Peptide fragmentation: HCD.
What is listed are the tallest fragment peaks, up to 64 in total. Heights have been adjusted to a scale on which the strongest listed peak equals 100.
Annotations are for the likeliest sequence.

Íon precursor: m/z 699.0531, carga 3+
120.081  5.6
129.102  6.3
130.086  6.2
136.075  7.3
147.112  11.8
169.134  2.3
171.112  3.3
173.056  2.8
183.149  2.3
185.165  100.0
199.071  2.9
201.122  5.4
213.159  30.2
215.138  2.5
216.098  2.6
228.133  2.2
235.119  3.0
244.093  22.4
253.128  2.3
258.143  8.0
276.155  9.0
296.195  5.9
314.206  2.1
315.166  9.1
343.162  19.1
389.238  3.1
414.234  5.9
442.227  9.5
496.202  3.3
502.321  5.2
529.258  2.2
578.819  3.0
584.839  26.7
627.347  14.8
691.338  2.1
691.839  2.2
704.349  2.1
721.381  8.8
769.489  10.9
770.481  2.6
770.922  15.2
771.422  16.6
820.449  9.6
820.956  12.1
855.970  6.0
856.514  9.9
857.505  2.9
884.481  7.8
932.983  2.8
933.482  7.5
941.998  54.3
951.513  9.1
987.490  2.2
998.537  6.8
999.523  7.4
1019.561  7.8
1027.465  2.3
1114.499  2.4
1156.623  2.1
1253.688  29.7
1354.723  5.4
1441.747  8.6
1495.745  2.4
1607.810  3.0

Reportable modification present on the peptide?
Yes. Modification entry: deamidation on N3.

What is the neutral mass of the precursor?
Computed: 2094.137 Da. Method: (m/z − 1.00728) × 3.

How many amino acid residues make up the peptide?
The peptide has 20 residues.

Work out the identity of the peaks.
147.11 -> y1 +K | 276.16 -> y2 +E | 389.24 -> y3 +I | 502.32 -> y4 +L | 769.49 -> y7 +PGL | 856.51 -> y8 +S | 1019.56 -> y9 +Y | 1156.62 -> y10 +H | 578.82 -> y10^2 | 1253.69 -> y11 +P | 627.35 -> y11^2 | 1354.72 -> y12 +T | 1441.75 -> y13 +S | 721.38 -> y13^2 | 770.92 -> y14^2 +V | 820.45 -> y15^2 +V | 855.97 -> y16^2 +A | 884.48 -> y17^2 +G | 942.00 -> y18^2 +N[Deamidated] | 998.54 -> y19^2 +L | 213.16 -> b2 +VL | 129.10 -> y1-H2O | 130.09 -> y1-NH3 | 258.14 -> y2-H2O | 932.98 -> y18-H2O^2 | 933.48 -> y18-NH3^2 | 185.17 -> a2 | 171.11 -> int AV | 173.06 -> int N[Deamidated]G | 228.13 -> int GAV | 235.12 -> int PH | 244.09 -> int N[Deamidated]GA | 343.16 -> int N[Deamidated]GAV | 136.08 -> immonium Y | 771.42 -> y14^2+i | 820.96 -> y15^2+i

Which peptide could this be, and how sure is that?
VLN[Deamidated]GAVVSTPHYSPGLLIEK (prob. 0.99)

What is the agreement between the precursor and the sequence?
Theory gives m/z 699.0526; the error is then +0.7 ppm.

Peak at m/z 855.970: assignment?
That's y16^2 at m/z 855.970, in other words the last 16 residues (AVVSTPHYSPGLLIEK), charge 2+.